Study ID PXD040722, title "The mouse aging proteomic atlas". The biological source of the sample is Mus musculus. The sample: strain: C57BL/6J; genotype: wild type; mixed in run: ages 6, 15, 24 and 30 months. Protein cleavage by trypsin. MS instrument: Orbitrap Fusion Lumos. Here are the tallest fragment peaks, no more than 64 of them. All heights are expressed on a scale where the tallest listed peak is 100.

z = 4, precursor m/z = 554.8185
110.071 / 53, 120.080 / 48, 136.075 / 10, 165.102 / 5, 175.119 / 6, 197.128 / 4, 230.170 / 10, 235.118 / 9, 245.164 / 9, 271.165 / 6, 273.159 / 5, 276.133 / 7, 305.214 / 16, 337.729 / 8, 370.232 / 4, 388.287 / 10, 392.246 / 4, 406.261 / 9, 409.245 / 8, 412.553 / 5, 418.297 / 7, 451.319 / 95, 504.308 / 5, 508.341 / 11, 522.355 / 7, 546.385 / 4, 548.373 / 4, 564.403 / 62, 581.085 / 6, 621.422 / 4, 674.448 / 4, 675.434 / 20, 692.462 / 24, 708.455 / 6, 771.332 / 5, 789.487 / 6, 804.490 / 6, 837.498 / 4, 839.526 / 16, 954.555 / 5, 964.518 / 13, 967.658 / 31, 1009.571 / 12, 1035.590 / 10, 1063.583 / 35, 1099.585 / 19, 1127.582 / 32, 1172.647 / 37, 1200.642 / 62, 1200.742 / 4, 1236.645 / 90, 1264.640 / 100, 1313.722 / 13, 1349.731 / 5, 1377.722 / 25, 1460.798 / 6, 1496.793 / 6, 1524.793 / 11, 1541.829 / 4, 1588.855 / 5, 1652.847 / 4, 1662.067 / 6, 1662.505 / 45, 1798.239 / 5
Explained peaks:
| m/z | ion |
|---|---|
| 110.071 | imm. H |
| 120.080 | imm. F |
| 136.075 | imm. Y |
| 276.133 | int. FQ |
| 305.214 | cleaved tag |
| 409.245 | b4 2+ |
| 451.319 | y1 |
| 564.403 | y2 |
| 674.448 | y3-H2O |
| 692.462 | y3 |
| 839.526 | y4 |
| 964.518 | b5 |
| 1063.583 | b6-CH4SO |
| 1099.585 | a6 |
| 1127.582 | b6 |
| 1200.642 | b7-CH4SO |
| 1236.645 | a7 |
| 1264.640 | b7 |
| 1313.722 | b8-CH4SO |
| 1349.731 | a8 |
| 1377.722 | b8 |
| 1460.798 | b9-CH4SO |
| 1496.793 | y9-NH3 |
| 1524.793 | b9 |
| 1588.855 | b10-CH4SO |
| 1652.847 | b10 |
Peptide candidates:
* (+304.21)-RLENM(+15.99)YHLFQLK(+304.21) [0.98]
Mods: a TMTpro tag on the N-terminus, oxidation on M5 and a TMTpro tag on K12
Chemical formula: C89[13C]14H164N22[15N]4O25S
Calculated mass: 2215.2433 Da
Mass error: +0.7 ppm
Cleavages seen: 8 of 11
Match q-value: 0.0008
Protein's organism: Mus musculus
Observed mass: 2215.245 Da
Residues the ladder does not order: R1-N4